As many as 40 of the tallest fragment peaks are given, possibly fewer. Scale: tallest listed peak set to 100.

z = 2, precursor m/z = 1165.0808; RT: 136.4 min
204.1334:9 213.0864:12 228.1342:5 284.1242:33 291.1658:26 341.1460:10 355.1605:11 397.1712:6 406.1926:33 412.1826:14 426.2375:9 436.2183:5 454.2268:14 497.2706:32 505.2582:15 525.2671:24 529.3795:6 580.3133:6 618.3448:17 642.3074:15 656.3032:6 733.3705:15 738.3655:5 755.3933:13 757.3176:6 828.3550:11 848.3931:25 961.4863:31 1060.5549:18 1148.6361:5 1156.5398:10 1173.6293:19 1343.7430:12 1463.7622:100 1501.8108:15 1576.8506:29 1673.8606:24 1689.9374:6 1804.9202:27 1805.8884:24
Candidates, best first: {"APDAGLMGDGTGILVIDDLVDSGK": "very strong, 99%"}
Modified residues: none | Elemental formula: C99H165N25O37S | Intensity explained: 76% | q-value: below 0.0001 | Protein match: Xanthine-guanine phosphoribosyltransferase (gpt, Q5LRI5) | Observed mass: 2328.147 Da | Order not shown by the fragments: A1-D3, G8-D9, G10-T11, G12-I13, G23-K24
Fragment matches: y2 at 204.1334 | int. PD at 213.0864 | b3 at 284.1242 | y3 at 291.1658 | int. PDAG at 341.1460 | b4 at 355.1605 | y4 at 406.1926 | b5 at 412.1826 | int. PDAGL at 454.2268 | a6 at 497.2706 | y5 at 505.2582 | b6 at 525.2671 | y6 at 618.3448 | b7 at 656.3032 | y7 at 733.3705 | b9 at 828.3550 | y8 at 848.3931 | y9 at 961.4863 | y10 at 1060.5549 | b13 at 1156.5398 | y11 at 1173.6293 | y13 at 1343.7430 | b16-H2O at 1463.7622 | y15 at 1501.8108 | y17 at 1673.8606

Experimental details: The study covers Alteromonas macleodii and Ruegeria pomeroyi DSS-3. Digest: trypsin. Source instrument: Orbitrap Fusion.